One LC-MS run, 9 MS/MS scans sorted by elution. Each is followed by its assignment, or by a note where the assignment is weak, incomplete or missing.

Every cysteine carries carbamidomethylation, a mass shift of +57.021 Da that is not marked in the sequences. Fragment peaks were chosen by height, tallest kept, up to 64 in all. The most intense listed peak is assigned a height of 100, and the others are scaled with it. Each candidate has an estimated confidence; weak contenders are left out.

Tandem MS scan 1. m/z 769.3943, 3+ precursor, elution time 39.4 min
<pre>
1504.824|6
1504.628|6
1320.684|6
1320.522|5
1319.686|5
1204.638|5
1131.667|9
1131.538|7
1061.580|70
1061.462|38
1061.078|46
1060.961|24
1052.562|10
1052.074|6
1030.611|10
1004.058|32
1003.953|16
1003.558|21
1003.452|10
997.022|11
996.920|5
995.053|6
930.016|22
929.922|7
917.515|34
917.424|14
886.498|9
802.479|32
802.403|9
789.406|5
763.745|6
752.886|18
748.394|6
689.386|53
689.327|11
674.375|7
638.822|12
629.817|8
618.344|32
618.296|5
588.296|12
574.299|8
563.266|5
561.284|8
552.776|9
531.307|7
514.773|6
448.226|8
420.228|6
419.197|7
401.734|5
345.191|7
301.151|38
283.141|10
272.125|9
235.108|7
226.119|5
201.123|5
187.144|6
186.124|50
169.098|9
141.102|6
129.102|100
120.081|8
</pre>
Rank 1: GKDFSGRPQMATLDIASNNRK, 0.90
Backbone bonds with an ion: 11 of 20 | Protein: Steroid 17-alpha-hydroxylase/17,20 lyase (CYP17A1, P05093) | Order not shown by the fragments: G1-K2, S5-R7, P8-M10, L13-D14, N18-K21
Matched peaks:
<pre>
1504.824|6 (?)
1504.628|6 (?)
1320.684|6 (?)
1320.522|5 (?)
1319.686|5 (?)
1204.638|5 (?)
1131.667|9 (?)
1131.538|7 (?)
1061.580|70 (?)
1061.462|38 (?)
1061.078|46 (?)
1060.961|24 (?)
1052.562|10 (?)
1052.074|6 (?)
1030.611|10 (?)
1004.058|32 (?)
1003.953|16 (?)
1003.558|21 (?)
1003.452|10 (?)
997.022|11 (?)
996.920|5 (?)
995.053|6 (?)
930.016|22 (?)
929.922|7 (?)
917.515|34 (?)
917.424|14 (?)
886.498|9 (?)
802.479|32 (?)
802.403|9 (?)
789.406|5 (?)
763.745|6 (?)
752.886|18 (b14²⁺)
748.394|6 (b7)
689.386|53 (y6)
689.327|11 (?)
674.375|7 (?)
638.822|12 (b12²⁺)
629.817|8 (b12-H2O²⁺)
618.344|32 (y5)
618.296|5 (?)
588.296|12 (b11²⁺)
574.299|8 (?)
563.266|5 (?)
561.284|8 (?)
552.776|9 (b10²⁺)
531.307|7 (y4)
514.773|6 (?)
448.226|8 (b4)
420.228|6 (a4)
419.197|7 (?)
401.734|5 (y7²⁺)
345.191|7 (y6²⁺)
301.151|38 (b3)
283.141|10 (b3-H2O)
272.125|9 (?)
235.108|7 (?)
226.119|5 (?)
201.123|5 (?)
187.144|6 (?)
186.124|50 (b2)
169.098|9 (b2-NH3)
141.102|6 (?)
129.102|100 (y1-H2O)
120.081|8 (imm F)
</pre>

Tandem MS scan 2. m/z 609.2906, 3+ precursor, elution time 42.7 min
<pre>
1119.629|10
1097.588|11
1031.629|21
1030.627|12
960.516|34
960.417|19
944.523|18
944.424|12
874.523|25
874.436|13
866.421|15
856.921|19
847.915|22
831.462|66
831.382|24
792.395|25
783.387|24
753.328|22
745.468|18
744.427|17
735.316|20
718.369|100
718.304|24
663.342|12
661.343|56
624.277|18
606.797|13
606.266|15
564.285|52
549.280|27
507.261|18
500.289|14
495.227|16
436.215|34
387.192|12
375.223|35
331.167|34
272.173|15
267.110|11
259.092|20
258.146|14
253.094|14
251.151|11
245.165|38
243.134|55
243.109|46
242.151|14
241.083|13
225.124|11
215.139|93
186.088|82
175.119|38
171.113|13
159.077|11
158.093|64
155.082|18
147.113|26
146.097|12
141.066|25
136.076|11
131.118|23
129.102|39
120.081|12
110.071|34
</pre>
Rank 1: LQ(+0.98)EELDHELGPGASSSR, 0.90
Backbone bonds with an ion: 4 of 16 | Protein: Steroid 21-hydroxylase (CYP21A2, P08686) | Order not shown by the fragments: L1-Q2, E3-G10, P11-A13
Matched peaks:
<pre>
1119.629|10 (?)
1097.588|11 (?)
1031.629|21 (?)
1030.627|12 (?)
960.516|34 (?)
960.417|19 (?)
944.523|18 (?)
944.424|12 (?)
874.523|25 (?)
874.436|13 (?)
866.421|15 (?)
856.921|19 (?)
847.915|22 (?)
831.462|66 (?)
831.382|24 (?)
792.395|25 (?)
783.387|24 (?)
753.328|22 (?)
745.468|18 (?)
744.427|17 (?)
735.316|20 (?)
718.369|100 (?)
718.304|24 (?)
663.342|12 (?)
661.343|56 (?)
624.277|18 (?)
606.797|13 (?)
606.266|15 (?)
564.285|52 (?)
549.280|27 (?)
507.261|18 (?)
500.289|14 (?)
495.227|16 (?)
436.215|34 (y4)
387.192|12 (?)
375.223|35 (?)
331.167|34 (y7²⁺)
272.173|15 (?)
267.110|11 (?)
259.092|20 (?)
258.146|14 (?)
253.094|14 (?)
251.151|11 (?)
245.165|38 (?)
243.134|55 (b2)
243.109|46 (?)
242.151|14 (?)
241.083|13 (?)
225.124|11 (b2-H2O)
215.139|93 (a2)
186.088|82 (?)
175.119|38 (y1)
171.113|13 (?)
159.077|11 (?)
158.093|64 (y1-NH3)
155.082|18 (?)
147.113|26 (?)
146.097|12 (?)
141.066|25 (?)
136.076|11 (?)
131.118|23 (?)
129.102|39 (?)
120.081|12 (?)
110.071|34 (imm H)
</pre>

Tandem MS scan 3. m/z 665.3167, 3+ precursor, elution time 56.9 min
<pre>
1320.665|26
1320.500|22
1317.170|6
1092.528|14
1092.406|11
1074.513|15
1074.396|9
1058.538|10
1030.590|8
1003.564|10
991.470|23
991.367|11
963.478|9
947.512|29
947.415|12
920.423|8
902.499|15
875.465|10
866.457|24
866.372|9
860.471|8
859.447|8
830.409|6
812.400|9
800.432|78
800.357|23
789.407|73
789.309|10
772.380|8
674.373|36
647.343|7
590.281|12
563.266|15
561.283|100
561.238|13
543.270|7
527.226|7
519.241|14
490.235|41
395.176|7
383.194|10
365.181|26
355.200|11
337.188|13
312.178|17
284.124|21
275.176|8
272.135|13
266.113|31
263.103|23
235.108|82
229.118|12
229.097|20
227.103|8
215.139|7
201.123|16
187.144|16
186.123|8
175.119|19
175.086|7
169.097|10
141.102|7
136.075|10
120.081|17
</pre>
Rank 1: DFSGRPQ(+0.98)MATLDIASNNR, 0.85
Backbone bonds with an ion: 6 of 17 | Protein: Steroid 17-alpha-hydroxylase/17,20 lyase (CYP17A1, P05093) | Order not shown by the fragments: D1-F2, S3-R5, P6-Q7, M8-I13, S15-N17
Matched peaks:
<pre>
1320.665|26 (?)
1320.500|22 (?)
1317.170|6 (?)
1092.528|14 (?)
1092.406|11 (?)
1074.513|15 (?)
1074.396|9 (?)
1058.538|10 (?)
1030.590|8 (?)
1003.564|10 (?)
991.470|23 (?)
991.367|11 (?)
963.478|9 (?)
947.512|29 (?)
947.415|12 (?)
920.423|8 (?)
902.499|15 (?)
875.465|10 (?)
866.457|24 (?)
866.372|9 (?)
860.471|8 (?)
859.447|8 (?)
830.409|6 (?)
812.400|9 (?)
800.432|78 (?)
800.357|23 (?)
789.407|73 (?)
789.309|10 (?)
772.380|8 (?)
674.373|36 (?)
647.343|7 (?)
590.281|12 (?)
563.266|15 (b5)
561.283|100 (y5)
561.238|13 (?)
543.270|7 (y5-H2O)
527.226|7 (?)
519.241|14 (?)
490.235|41 (y4)
395.176|7 (b7²⁺)
383.194|10 (?)
365.181|26 (?)
355.200|11 (?)
337.188|13 (?)
312.178|17 (?)
284.124|21 (?)
275.176|8 (?)
272.135|13 (y2-NH3)
266.113|31 (?)
263.103|23 (b2)
235.108|82 (a2)
229.118|12 (?)
229.097|20 (?)
227.103|8 (?)
215.139|7 (?)
201.123|16 (?)
187.144|16 (?)
186.123|8 (?)
175.119|19 (y1)
175.086|7 (?)
169.097|10 (?)
141.102|7 (?)
136.075|10 (?)
120.081|17 (imm F)
</pre>

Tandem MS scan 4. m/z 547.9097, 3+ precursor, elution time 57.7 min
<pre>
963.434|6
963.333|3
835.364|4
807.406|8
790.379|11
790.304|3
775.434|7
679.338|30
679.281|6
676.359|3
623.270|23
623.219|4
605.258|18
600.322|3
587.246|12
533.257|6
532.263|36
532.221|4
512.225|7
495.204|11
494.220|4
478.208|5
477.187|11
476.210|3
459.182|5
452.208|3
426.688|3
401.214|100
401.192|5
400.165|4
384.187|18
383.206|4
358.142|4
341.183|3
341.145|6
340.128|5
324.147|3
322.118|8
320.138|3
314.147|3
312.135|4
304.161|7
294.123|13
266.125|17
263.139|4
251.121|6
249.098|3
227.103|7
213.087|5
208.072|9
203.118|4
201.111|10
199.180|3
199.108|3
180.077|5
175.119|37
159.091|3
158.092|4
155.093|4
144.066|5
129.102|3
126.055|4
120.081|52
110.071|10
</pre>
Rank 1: (+42.01)-EWHQPDQFMPER, 0.99
Backbone bonds with an ion: 7 of 11 | Protein: Steroid 17-alpha-hydroxylase/17,20 lyase (CYP17A1, P05093) | Order not shown by the fragments: E1-W2, P5-F8
Matched peaks:
<pre>
963.434|6 (?)
963.333|3 (?)
835.364|4 (?)
807.406|8 (?)
790.379|11 (?)
790.304|3 (?)
775.434|7 (?)
679.338|30 (?)
679.281|6 (?)
676.359|3 (?)
623.270|23 (?)
623.219|4 (?)
605.258|18 (b4-H2O)
600.322|3 (?)
587.246|12 (?)
533.257|6 (?)
532.263|36 (y4)
532.221|4 (?)
512.225|7 (?)
495.204|11 (b3)
494.220|4 (?)
478.208|5 (internal HQPD)
477.187|11 (b3-H2O)
476.210|3 (?)
459.182|5 (?)
452.208|3 (internal WHQ)
426.688|3 (?)
401.214|100 (y3)
401.192|5 (?)
400.165|4 (?)
384.187|18 (y3-NH3)
383.206|4 (y3-H2O)
358.142|4 (b2)
341.183|3 (?)
341.145|6 (internal QPD)
340.128|5 (b2-H2O)
324.147|3 (internal WH)
322.118|8 (?)
320.138|3 (?)
314.147|3 (?)
312.135|4 (b4²⁺)
304.161|7 (y2)
294.123|13 (?)
266.125|17 (internal HQ)
263.139|4 (?)
251.121|6 (?)
249.098|3 (?)
227.103|7 (internal PE)
213.087|5 (internal PD)
208.072|9 (?)
203.118|4 (?)
201.111|10 (y3²⁺)
199.180|3 (?)
199.108|3 (internal PE-CO)
180.077|5 (?)
175.119|37 (y1)
159.091|3 (imm W)
158.092|4 (y1-NH3)
155.093|4 (?)
144.066|5 (a1)
129.102|3 (?)
126.055|4 (?)
120.081|52 (imm F)
110.071|10 (imm H)
</pre>

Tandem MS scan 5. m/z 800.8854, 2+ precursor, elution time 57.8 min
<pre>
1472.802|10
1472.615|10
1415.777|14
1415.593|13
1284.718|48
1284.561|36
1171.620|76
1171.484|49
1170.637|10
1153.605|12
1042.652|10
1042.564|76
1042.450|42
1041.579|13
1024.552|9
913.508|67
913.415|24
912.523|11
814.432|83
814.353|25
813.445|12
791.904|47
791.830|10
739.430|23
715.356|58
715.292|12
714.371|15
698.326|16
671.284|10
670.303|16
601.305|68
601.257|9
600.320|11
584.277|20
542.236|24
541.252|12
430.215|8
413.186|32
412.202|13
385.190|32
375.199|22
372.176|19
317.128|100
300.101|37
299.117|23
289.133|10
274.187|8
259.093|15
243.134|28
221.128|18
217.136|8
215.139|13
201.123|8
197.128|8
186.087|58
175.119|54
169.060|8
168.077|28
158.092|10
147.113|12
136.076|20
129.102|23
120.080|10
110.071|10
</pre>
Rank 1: QGMLEEVVNPEAQ(+0.98)R, 0.90
Backbone bonds with an ion: 5 of 13 | Protein: Cholesterol side-chain cleavage enzyme, mitochondrial (CYP11A1, P05108) | Order not shown by the fragments: Q1-G2, E5-E11, A12-Q13
Matched peaks:
<pre>
1472.802|10 (?)
1472.615|10 (?)
1415.777|14 (?)
1415.593|13 (?)
1284.718|48 (?)
1284.561|36 (?)
1171.620|76 (?)
1171.484|49 (?)
1170.637|10 (?)
1153.605|12 (?)
1042.652|10 (?)
1042.564|76 (?)
1042.450|42 (?)
1041.579|13 (?)
1024.552|9 (?)
913.508|67 (?)
913.415|24 (?)
912.523|11 (?)
814.432|83 (?)
814.353|25 (?)
813.445|12 (?)
791.904|47 (?)
791.830|10 (?)
739.430|23 (?)
715.356|58 (?)
715.292|12 (?)
714.371|15 (?)
698.326|16 (?)
671.284|10 (?)
670.303|16 (?)
601.305|68 (?)
601.257|9 (?)
600.320|11 (?)
584.277|20 (?)
542.236|24 (?)
541.252|12 (?)
430.215|8 (b4)
413.186|32 (b4-NH3)
412.202|13 (b4-H2O)
385.190|32 (?)
375.199|22 (y3)
372.176|19 (internal LEE)
317.128|100 (b3)
300.101|37 (b3-NH3)
299.117|23 (b3-H2O)
289.133|10 (a3)
274.187|8 (?)
259.093|15 (?)
243.134|28 (?)
221.128|18 (?)
217.136|8 (?)
215.139|13 (?)
201.123|8 (?)
197.128|8 (?)
186.087|58 (b2)
175.119|54 (y1)
169.060|8 (b2-NH3)
168.077|28 (b2-H2O)
158.092|10 (a2)
147.113|12 (?)
136.076|20 (?)
129.102|23 (?)
120.080|10 (?)
110.071|10 (?)
</pre>

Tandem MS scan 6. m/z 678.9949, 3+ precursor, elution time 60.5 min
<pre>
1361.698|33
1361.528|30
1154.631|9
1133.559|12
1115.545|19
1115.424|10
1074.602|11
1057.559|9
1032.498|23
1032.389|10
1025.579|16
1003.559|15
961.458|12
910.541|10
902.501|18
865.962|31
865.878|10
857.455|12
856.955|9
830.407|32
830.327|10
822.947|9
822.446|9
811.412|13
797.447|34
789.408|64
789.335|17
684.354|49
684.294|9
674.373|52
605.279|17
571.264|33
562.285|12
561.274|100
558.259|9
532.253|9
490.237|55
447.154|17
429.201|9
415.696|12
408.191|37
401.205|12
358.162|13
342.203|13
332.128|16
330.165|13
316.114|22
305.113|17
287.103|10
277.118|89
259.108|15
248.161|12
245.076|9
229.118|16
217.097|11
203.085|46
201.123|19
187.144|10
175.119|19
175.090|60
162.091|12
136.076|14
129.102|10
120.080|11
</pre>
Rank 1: (+42.01)-DFSGRPQMATLDIASNNR, 0.90
Backbone bonds with an ion: 5 of 17 | Protein: Steroid 17-alpha-hydroxylase/17,20 lyase (CYP17A1, P05093) | Order not shown by the fragments: D1-F2, S3-Q7, M8-I13, S15-N17
Matched peaks:
<pre>
1361.698|33 (?)
1361.528|30 (?)
1154.631|9 (?)
1133.559|12 (?)
1115.545|19 (?)
1115.424|10 (?)
1074.602|11 (?)
1057.559|9 (?)
1032.498|23 (?)
1032.389|10 (?)
1025.579|16 (?)
1003.559|15 (?)
961.458|12 (?)
910.541|10 (?)
902.501|18 (?)
865.962|31 (?)
865.878|10 (?)
857.455|12 (?)
856.955|9 (?)
830.407|32 (?)
830.327|10 (?)
822.947|9 (?)
822.446|9 (?)
811.412|13 (?)
797.447|34 (?)
789.408|64 (?)
789.335|17 (?)
684.354|49 (?)
684.294|9 (?)
674.373|52 (?)
605.279|17 (?)
571.264|33 (?)
562.285|12 (?)
561.274|100 (y5)
558.259|9 (?)
532.253|9 (?)
490.237|55 (y4)
447.154|17 (?)
429.201|9 (?)
415.696|12 (b7²⁺)
408.191|37 (?)
401.205|12 (internal ATLD)
358.162|13 (?)
342.203|13 (internal LDI)
332.128|16 (?)
330.165|13 (internal TLD)
316.114|22 (?)
305.113|17 (b2)
287.103|10 (b2-H2O)
277.118|89 (a2)
259.108|15 (?)
248.161|12 (?)
245.076|9 (?)
229.118|16 (?)
217.097|11 (?)
203.085|46 (?)
201.123|19 (?)
187.144|10 (?)
175.119|19 (y1)
175.090|60 (?)
162.091|12 (?)
136.076|14 (?)
129.102|10 (?)
120.080|11 (imm F)
</pre>

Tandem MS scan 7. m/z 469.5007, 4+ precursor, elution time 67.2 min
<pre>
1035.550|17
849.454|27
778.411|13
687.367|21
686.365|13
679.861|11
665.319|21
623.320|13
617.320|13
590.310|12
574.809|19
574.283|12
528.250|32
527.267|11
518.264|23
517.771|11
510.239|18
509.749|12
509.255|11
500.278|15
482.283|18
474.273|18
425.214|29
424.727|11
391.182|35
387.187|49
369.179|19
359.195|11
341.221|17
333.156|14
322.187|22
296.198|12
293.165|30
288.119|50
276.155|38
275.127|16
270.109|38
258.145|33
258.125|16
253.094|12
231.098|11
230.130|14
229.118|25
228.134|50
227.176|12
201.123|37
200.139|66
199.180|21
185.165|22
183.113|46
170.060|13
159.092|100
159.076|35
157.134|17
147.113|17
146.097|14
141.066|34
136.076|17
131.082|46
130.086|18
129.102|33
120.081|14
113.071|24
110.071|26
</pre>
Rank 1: GTEVIINLWALHHN(+0.98)EK, 0.99
Backbone bonds with an ion: 8 of 15 | Protein: Steroid 17-alpha-hydroxylase/17,20 lyase (CYP17A1, P05093) | Order not shown by the fragments: G1-T2, I5-W9, A10-L11
Matched peaks:
<pre>
1035.550|17 (?)
849.454|27 (?)
778.411|13 (?)
687.367|21 (?)
686.365|13 (?)
679.861|11 (?)
665.319|21 (?)
623.320|13 (?)
617.320|13 (?)
590.310|12 (?)
574.809|19 (?)
574.283|12 (?)
528.250|32 (?)
527.267|11 (?)
518.264|23 (?)
517.771|11 (?)
510.239|18 (?)
509.749|12 (?)
509.255|11 (?)
500.278|15 (?)
482.283|18 (?)
474.273|18 (?)
425.214|29 (y7²⁺)
424.727|11 (?)
391.182|35 (y3)
387.187|49 (b4)
369.179|19 (b4-H2O)
359.195|11 (a4)
341.221|17 (internal IIN)
333.156|14 (y5²⁺)
322.187|22 (internal ALH)
296.198|12 (?)
293.165|30 (?)
288.119|50 (b3)
276.155|38 (y2)
275.127|16 (internal HH)
270.109|38 (b3-H2O)
258.145|33 (y2-H2O)
258.125|16 (internal WA)
253.094|12 (internal HN(+0.98))
231.098|11 (internal TE)
230.130|14 (internal WA-CO)
229.118|25 (internal EV)
228.134|50 (internal IN)
227.176|12 (internal II)
201.123|37 (internal EV-CO)
200.139|66 (internal IN-CO)
199.180|21 (internal II-CO)
185.165|22 (?)
183.113|46 (?)
170.060|13 (?)
159.092|100 (imm W)
159.076|35 (b2)
157.134|17 (?)
147.113|17 (y1)
146.097|14 (?)
141.066|34 (b2-H2O)
136.076|17 (?)
131.082|46 (a2)
130.086|18 (y1-NH3)
129.102|33 (y1-H2O)
120.081|14 (?)
113.071|24 (?)
110.071|26 (imm H)
</pre>

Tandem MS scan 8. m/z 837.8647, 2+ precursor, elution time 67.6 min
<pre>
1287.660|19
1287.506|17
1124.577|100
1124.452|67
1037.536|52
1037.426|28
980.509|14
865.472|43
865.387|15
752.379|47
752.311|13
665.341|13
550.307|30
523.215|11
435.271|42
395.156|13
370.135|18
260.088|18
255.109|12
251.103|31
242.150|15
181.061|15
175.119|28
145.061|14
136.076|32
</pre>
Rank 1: AGSGN(+0.98)YSGDISDDLFR, 0.60
Matched peaks:
<pre>
1287.660|19 (?)
1287.506|17 (?)
1124.577|100 (?)
1124.452|67 (?)
1037.536|52 (?)
1037.426|28 (?)
980.509|14 (?)
865.472|43 (?)
865.387|15 (?)
752.379|47 (?)
752.311|13 (?)
665.341|13 (?)
550.307|30 (y4)
523.215|11 (?)
435.271|42 (y3)
395.156|13 (?)
370.135|18 (b5-H2O)
260.088|18 (internal SGN(+0.98))
255.109|12 (b4-H2O)
251.103|31 (?)
242.150|15 (?)
181.061|15 (?)
175.119|28 (y1)
145.061|14 (?)
136.076|32 (imm Y)
</pre>

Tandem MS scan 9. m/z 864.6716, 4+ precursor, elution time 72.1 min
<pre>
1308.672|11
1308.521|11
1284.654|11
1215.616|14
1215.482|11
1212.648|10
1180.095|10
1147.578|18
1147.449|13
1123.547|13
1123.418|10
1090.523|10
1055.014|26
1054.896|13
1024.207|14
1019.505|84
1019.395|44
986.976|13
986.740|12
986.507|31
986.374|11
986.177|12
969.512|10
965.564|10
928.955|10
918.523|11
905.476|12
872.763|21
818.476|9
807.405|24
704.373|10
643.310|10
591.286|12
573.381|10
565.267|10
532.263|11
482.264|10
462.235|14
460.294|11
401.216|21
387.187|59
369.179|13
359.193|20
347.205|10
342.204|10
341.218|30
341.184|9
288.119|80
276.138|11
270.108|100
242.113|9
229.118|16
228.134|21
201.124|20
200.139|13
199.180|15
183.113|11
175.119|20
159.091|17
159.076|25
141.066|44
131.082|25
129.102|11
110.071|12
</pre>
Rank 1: GTEVIIN(+0.98)LWALHHNEKEWHQPDQFMPER, 0.20; else GTEVIINLWALHHN(+0.98)EKEWHQPDQFMPER, 0.20; else GTEVIINLWALHHNEKEWHQPDQ(+0.98)FMPER, 0.10; else GTEVIINLWALHHNEKEWHQ(+0.98)PDQFMPER, 0.10
Matched peaks under the best match:
<pre>
1308.672|11 (?)
1308.521|11 (?)
1284.654|11 (?)
1215.616|14 (?)
1215.482|11 (?)
1212.648|10 (?)
1180.095|10 (?)
1147.578|18 (?)
1147.449|13 (?)
1123.547|13 (?)
1123.418|10 (?)
1090.523|10 (?)
1055.014|26 (?)
1054.896|13 (?)
1024.207|14 (?)
1019.505|84 (?)
1019.395|44 (?)
986.976|13 (?)
986.740|12 (?)
986.507|31 (?)
986.374|11 (?)
986.177|12 (?)
969.512|10 (?)
965.564|10 (?)
928.955|10 (?)
918.523|11 (?)
905.476|12 (?)
872.763|21 (?)
818.476|9 (?)
807.405|24 (?)
704.373|10 (?)
643.310|10 (?)
591.286|12 (?)
573.381|10 (?)
565.267|10 (?)
532.263|11 (?)
482.264|10 (b5-H2O)
462.235|14 (?)
460.294|11 (?)
401.216|21 (y3)
387.187|59 (b4)
369.179|13 (b4-H2O)
359.193|20 (a4)
347.205|10 (?)
342.204|10 (internal EVI)
341.218|30 (?)
341.184|9 (?)
288.119|80 (b3)
276.138|11 (?)
270.108|100 (b3-H2O)
242.113|9 (?)
229.118|16 (?)
228.134|21 (?)
201.124|20 (?)
200.139|13 (?)
199.180|15 (?)
183.113|11 (?)
175.119|20 (y1)
159.091|17 (imm W)
159.076|25 (b2)
141.066|44 (b2-H2O)
131.082|25 (a2)
129.102|11 (?)
110.071|12 (imm H)
</pre>

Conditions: The sample analysed here came from Homo sapiens. Sample details: clinical group: histologically normal; time: adult; material: adrenal gland; extract: SDS-PAGE gel protein fractionation; method: gel fractionation, LTQ Orbitrap Elite; fraction: 14. The protease used was trypsin. The method of fragmentation was HCD.